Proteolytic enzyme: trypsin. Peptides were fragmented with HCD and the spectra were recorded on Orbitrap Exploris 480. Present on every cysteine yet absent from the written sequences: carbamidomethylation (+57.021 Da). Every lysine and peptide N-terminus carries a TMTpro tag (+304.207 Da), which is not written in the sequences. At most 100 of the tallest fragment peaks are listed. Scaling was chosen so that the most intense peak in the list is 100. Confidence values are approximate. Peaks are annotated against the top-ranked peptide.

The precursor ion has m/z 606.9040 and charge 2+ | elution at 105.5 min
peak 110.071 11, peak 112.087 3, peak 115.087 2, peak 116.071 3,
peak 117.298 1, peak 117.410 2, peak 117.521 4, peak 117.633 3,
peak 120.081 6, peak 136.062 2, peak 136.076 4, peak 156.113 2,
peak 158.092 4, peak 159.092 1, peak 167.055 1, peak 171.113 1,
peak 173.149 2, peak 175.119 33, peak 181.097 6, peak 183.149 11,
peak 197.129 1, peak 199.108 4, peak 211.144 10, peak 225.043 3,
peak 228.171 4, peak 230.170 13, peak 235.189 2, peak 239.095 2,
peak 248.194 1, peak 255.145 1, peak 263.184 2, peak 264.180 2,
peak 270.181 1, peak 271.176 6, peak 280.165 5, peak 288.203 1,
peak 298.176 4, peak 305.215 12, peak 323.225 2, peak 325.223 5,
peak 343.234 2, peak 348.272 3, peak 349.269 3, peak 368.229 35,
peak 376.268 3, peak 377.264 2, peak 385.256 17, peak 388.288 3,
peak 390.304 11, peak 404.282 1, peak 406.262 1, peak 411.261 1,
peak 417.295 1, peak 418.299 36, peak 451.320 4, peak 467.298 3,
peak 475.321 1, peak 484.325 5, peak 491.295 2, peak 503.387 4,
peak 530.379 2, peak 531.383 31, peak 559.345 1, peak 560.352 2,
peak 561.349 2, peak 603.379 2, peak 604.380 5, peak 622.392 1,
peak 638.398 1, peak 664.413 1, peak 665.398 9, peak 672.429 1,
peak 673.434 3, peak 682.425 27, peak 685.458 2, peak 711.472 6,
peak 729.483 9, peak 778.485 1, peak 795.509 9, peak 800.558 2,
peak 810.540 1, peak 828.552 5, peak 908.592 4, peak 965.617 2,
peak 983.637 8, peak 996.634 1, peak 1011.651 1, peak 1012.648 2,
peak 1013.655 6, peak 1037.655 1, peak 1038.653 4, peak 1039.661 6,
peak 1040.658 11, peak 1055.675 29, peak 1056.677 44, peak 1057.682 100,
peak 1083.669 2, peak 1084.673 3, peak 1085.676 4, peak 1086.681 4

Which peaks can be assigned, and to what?
* 175.12 = y1 +R
* 288.20 = y2 +L
* 385.26 = y3 +P
* 484.33 = y4 +V
* 682.43 = y6 +PT
* 795.51 = y7 +I
* 418.30 = b1 +L
* 531.38 = b2 +I
* 729.48 = b4 +PT
* 828.55 = b5 +V
* 158.09 = y1-NH3
* 271.18 = y2-NH3
* 368.23 = y3-NH3
* 467.30 = y4-NH3
* 664.41 = y6-H2O
* 665.40 = y6-NH3
* 778.49 = y7-NH3
* 711.47 = b4-H2O
* 810.54 = b5-H2O
* 390.30 = a1
* 503.39 = a2
* 800.56 = a5
* 280.17 = int PTV-H2O
* 298.18 = int PTV
* 411.26 = int IPTV
* 112.09 = imm. R-NH3
* 305.22 = cleaved tag

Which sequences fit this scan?
LIPTVPLR
Confidence: 99%

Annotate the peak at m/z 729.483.
The ion at m/z 729.483 is b4, corresponding to the first 4 residues (LIPT), charge 1+.

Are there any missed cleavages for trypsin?
No.